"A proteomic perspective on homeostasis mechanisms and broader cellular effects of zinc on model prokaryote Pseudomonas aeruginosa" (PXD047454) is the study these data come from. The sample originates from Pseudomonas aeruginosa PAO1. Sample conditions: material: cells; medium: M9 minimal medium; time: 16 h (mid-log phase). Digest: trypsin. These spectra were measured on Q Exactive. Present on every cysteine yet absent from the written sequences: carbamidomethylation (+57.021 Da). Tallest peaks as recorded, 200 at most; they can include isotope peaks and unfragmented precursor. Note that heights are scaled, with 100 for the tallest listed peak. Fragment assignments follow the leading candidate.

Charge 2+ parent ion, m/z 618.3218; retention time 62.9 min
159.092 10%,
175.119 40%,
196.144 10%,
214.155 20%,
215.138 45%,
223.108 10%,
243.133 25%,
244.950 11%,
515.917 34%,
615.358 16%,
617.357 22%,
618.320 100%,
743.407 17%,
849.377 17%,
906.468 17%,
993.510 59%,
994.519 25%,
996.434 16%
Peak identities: 175.119 -> y1 +R, 615.358 -> y5, 743.407 -> y6 +Q, 906.468 -> y7 +Y, 993.510 -> y8 +S, 243.133 -> b2 +IE, 215.138 -> a2, 618.320 -> parent^2, 994.519 -> y8+i
Peptide candidates:
- IESYQQVNVR	secure, 99%
Elemental formula: C53H86N16O18 | Calculated mass: 1234.6306 Da | Precursor error: -1.3 ppm | Backbone bonds with an ion: 5 of 9 | Protein match: DUF2802 domain-containing protein (PA1465, Q9I3P7) | Protein positions: 55-64 | Observed mass: 1234.629 Da | Order not fixed by the main ion series: I1-E2, Q6-V9